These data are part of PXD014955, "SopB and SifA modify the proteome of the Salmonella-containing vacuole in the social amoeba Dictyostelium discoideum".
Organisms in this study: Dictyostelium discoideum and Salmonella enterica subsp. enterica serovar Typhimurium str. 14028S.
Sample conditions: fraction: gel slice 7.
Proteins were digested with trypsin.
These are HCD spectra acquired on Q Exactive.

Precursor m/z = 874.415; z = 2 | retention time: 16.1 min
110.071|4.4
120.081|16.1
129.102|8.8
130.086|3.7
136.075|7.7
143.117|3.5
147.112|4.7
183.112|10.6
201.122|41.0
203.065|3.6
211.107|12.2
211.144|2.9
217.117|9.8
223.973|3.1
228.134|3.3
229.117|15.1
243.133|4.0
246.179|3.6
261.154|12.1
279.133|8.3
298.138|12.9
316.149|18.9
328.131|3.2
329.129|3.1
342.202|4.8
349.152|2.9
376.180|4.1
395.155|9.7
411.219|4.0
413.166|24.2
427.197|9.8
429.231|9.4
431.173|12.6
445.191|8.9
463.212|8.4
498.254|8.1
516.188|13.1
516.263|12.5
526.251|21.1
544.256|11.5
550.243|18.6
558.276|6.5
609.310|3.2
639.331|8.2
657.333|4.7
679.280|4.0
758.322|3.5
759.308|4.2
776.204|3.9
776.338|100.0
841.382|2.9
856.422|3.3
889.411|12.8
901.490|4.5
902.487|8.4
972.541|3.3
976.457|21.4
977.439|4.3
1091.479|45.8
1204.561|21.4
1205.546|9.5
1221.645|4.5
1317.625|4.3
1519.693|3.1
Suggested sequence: EVSDLLDSLPESSDNK (prob. 0.99)
Formula: C72H118N18O32
Share of listed intensity explained: 74%
Cleavages seen: 14 of 15
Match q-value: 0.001
Protein match: Methyltransferase type 11 domain-containing protein (DDB_G0267734, Q55GC0)
Location: 254-269
Measured neutral mass: 1746.815 Da
Order not shown by the fragments: E1-V2
Fragment annotation:
129.102: y1-H2O
130.086: y1-NH3
147.112: y1
201.122: a2
203.065: internal SD
211.107: b2-H2O
211.144: internal LP
229.117: b2
261.154: y2
298.138: b3-H2O
316.149: b3
342.202: internal DLL
376.180: y3
413.166: b4-H2O
429.231: internal SDLL
431.173: b4
463.212: y4
516.188: internal PESSD
516.263: a5
526.251: b5-H2O
544.256: b5
550.243: y5
639.331: b6-H2O
657.333: b6
679.280: y6
758.322: y7-H2O
759.308: y7-NH3
776.338: y7
841.382: b8-H2O
889.411: y8
976.457: y9
1091.479: y10
1204.561: y11
1519.693: y14